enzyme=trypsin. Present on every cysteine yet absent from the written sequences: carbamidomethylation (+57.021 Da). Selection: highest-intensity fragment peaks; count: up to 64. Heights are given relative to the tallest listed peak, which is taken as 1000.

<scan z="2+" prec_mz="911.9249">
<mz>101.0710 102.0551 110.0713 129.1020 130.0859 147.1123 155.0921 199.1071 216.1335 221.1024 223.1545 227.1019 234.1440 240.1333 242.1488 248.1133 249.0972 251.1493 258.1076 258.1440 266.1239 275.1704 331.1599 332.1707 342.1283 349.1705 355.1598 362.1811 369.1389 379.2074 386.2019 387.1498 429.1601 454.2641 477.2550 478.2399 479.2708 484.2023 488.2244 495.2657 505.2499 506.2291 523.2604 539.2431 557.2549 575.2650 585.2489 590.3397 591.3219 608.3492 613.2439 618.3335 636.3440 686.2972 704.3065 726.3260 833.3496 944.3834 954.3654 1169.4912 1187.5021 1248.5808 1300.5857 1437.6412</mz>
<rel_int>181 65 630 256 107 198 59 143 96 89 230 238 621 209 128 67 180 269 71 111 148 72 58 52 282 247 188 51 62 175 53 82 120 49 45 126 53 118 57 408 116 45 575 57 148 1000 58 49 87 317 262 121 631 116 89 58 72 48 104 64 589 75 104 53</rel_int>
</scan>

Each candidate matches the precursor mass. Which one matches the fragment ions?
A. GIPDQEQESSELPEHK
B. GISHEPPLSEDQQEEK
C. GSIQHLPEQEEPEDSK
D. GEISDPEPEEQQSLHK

C; GSIQHLPEQEEPEDSK.

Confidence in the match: 0.99
Assigned peaks: 147.1123 -> y1, 234.1440 -> y2, 349.1705 -> y3, 575.2650 -> y5, 704.3065 -> y6, 833.3496 -> y7, 1187.5021 -> y10, 1300.5857 -> y11, 1437.6412 -> y12, 258.1440 -> b3, 386.2019 -> b4, 523.2604 -> b5, 636.3440 -> b6, 1248.5808 -> b11, 129.1020 -> y1-H2O, 130.0859 -> y1-NH3, 216.1335 -> y2-H2O, 331.1599 -> y3-H2O, 557.2549 -> y5-H2O, 686.2972 -> y6-H2O, 944.3834 -> y8-NH3, 1169.4912 -> y10-H2O, 585.2489 -> y10-H2O²⁺, 240.1333 -> b3-H2O, 505.2499 -> b5-H2O, 506.2291 -> b5-NH3, 618.3335 -> b6-H2O, 495.2657 -> a5, 608.3492 -> a6, 199.1071 -> PE-CO internal, 223.1545 -> HL-CO internal, 227.1019 -> PE internal, 242.1488 -> IQ internal, 251.1493 -> HL internal, 258.1076 -> EQ internal, 266.1239 -> QH internal, 342.1283 -> PED internal, 355.1598 -> PEQ internal, 369.1389 -> EQE-H2O internal, 379.2074 -> IQH internal, 387.1498 -> EQE internal, 429.1601 -> PEDS internal, 484.2023 -> PEQE internal, 613.2439 -> PEQEE internal, 101.0710 -> imm Q, 102.0551 -> imm E, 110.0713 -> imm H